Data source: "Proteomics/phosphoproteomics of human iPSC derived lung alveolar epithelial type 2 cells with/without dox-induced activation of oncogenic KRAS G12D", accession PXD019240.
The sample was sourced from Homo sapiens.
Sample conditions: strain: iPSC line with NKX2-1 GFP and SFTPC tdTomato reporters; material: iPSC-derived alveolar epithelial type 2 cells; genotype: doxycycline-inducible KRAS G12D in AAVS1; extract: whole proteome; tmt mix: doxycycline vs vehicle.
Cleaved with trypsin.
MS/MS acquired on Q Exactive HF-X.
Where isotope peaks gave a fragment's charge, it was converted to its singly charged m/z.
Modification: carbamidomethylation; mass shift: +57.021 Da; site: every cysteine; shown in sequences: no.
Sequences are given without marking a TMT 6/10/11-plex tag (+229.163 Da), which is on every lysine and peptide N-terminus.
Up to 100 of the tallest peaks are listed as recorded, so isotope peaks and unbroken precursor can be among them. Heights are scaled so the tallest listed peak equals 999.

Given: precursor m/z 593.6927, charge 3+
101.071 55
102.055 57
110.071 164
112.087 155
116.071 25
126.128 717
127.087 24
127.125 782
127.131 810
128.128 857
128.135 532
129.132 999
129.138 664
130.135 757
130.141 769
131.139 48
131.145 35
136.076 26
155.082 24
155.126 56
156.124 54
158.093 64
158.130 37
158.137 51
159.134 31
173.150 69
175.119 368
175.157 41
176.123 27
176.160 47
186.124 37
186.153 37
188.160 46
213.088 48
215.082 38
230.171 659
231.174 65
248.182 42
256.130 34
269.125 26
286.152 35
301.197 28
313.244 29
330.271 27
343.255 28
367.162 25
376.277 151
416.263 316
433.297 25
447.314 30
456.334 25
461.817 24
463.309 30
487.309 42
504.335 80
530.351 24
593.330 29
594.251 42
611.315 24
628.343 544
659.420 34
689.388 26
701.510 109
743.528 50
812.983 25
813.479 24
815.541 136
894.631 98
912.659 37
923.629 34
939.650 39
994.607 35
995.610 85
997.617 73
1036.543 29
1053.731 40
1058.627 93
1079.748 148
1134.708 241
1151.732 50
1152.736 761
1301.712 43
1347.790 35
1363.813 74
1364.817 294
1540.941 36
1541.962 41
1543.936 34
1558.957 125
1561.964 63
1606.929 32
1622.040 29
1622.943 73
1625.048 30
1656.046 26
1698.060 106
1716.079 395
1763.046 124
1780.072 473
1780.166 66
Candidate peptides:
- KRPVPDPDLQR [0.98]
Formula: C73[13C]8H137N21[15N]2O21; Mass error: -0.3 ppm; Share of listed intensity explained: 64%; Bonds covered: 5 of 10; Protein: CXXC-type zinc finger protein 1 (CXXC1, Q9P0U4); Residues: 110-120; Protein's organism: Homo sapiens; Neutral mass: 1778.056 Da
Peak labels: 101.07 is imm. Q; 112.09 is imm. R-NH3; 126.13 is reporter ion; 127.13 is reporter ion; 127.13 is reporter ion; 128.13 is reporter ion; 128.14 is reporter ion; 129.13 is reporter ion; 129.14 is reporter ion; 130.14 is reporter ion; 130.14 is reporter ion; 131.14 is reporter ion; 131.15 is reporter ion; 158.09 is y1-NH3; 175.12 is y1; 176.12 is y1+i; 230.17 is tag ion; 231.17 is tag ion+i; 286.15 is y2-NH3; 416.26 is y3; 461.82 is b4-NH3(2+); 611.32 is y5-NH3; 628.34 is y5; 743.53 is b2; 939.65 is b4; 1036.54 is y9; 1134.71 is b6-NH3; 1151.73 is b6; 1363.81 is b8